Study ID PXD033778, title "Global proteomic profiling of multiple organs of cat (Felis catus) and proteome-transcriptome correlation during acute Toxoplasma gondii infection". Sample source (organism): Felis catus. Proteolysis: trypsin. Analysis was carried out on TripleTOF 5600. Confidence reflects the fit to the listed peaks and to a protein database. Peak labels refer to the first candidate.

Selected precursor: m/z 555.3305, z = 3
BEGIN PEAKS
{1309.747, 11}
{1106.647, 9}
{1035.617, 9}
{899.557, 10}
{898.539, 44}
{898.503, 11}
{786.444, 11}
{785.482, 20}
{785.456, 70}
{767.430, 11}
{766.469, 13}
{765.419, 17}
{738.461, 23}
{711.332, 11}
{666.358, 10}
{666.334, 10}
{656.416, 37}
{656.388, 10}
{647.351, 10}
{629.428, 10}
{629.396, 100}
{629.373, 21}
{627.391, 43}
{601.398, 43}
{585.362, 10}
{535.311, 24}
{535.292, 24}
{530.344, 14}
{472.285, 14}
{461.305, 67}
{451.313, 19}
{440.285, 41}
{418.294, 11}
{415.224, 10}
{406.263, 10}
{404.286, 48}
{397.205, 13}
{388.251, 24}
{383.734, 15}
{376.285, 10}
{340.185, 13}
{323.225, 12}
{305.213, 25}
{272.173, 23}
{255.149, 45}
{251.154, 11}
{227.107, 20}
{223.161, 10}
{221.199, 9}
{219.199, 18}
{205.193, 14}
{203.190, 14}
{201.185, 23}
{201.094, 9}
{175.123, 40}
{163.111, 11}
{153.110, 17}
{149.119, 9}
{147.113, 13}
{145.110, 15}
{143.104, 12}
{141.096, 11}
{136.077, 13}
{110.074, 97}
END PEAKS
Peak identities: 175.123: y1 | 272.173: y2 | 472.285: y4 | 585.362: y5 | 656.416: y6 | 785.456: y7 | 898.539: y8 | 1035.617: y9 | 1106.647: y10 | 404.286: b1 | 461.305: b2 | 629.396: b4 | 766.469: b5 | 383.734: b5++ | 255.149: y2-NH3 | 767.430: y7-H2O | 376.285: a1 | 601.398: a4 | 738.461: a5 | 415.224: internal-EALT | 110.074: imm. H | 305.213: whole tag
Rank 1: [iTRAQ8plex]-VGPAHIEALTVPR [0.99]
Modifications: an iTRAQ 8-plex tag on the N-terminus | Calculated monoisotopic mass: 1662.9724 Da | Matched intensity: 54% | Bond coverage: 11 of 12 | Precursor neutral mass: 1662.970 Da